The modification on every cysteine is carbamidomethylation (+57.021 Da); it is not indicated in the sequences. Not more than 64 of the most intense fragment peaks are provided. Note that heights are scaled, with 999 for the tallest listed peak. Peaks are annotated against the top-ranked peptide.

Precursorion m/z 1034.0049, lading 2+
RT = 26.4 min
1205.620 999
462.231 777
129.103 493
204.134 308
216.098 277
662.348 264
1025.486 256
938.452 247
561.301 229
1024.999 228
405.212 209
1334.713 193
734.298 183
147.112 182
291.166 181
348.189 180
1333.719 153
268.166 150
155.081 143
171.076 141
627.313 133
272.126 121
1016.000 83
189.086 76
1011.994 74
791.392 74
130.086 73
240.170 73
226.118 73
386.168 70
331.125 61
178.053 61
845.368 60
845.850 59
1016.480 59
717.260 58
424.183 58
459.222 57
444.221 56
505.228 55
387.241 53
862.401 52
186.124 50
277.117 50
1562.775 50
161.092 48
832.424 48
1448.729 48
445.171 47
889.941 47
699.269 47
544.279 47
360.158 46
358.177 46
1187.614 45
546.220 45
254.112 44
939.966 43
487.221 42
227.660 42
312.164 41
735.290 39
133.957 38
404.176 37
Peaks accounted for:
147.112: y1+
204.134: y2+
291.166: y3+
348.189: y4+
405.212: y5+
462.231: y6+
561.301: y7+
662.348: y8+
791.392: y9+
938.452: y10+
1205.620: y13+
1333.719: y14+
1448.729: y15+
1562.775: y16+
832.424: y17++
939.966: y19++
189.086: b2+
404.176: b4+
505.228: b5+
734.298: b7+
862.401: b8+
1016.480: b10+
129.103: y1-H2O+
130.086: y1-NH3+
186.124: y2-H2O+
444.221: y6-H2O+
544.279: y7-NH3+
1187.614: y13-H2O+
171.076: b2-H2O+
272.126: b3-H2O+
386.168: b4-H2O+
487.221: b5-H2O+
717.260: b7-NH3+
845.368: b8-NH3+
161.092: a2+
1024.999: p-H2O++
1025.486: p-NH3++
155.081: PG internal
216.098: TN internal
268.166: PGI internal
277.117: FE internal
331.125: TND internal
445.171: NTND internal
459.222: TNDK internal
1334.713: y14+ iso1
Candidate sequences:
#1 TSTNTNDKPGIFETVGGGSGK (0.99)
Share of listed intensity explained: 87%
From protein: Uncharacterized protein DDB_G0290685 (DDB_G0290685, Q54G14)
Protein positions: 311-331
Observed mass: 2065.995 Da
Order taken from the database: T1-S2, T3-N4, P9-G10

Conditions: The biological source of the sample is Dictyostelium discoideum. Sample conditions: strain: AX3; genotype: wild type; treatment: immunoprecipitation with anti-O-Ser-fucose antibody; extract: anti-FOS immunoprecipitate. Protease: trypsin. Measured on Q Exactive Plus (HCD).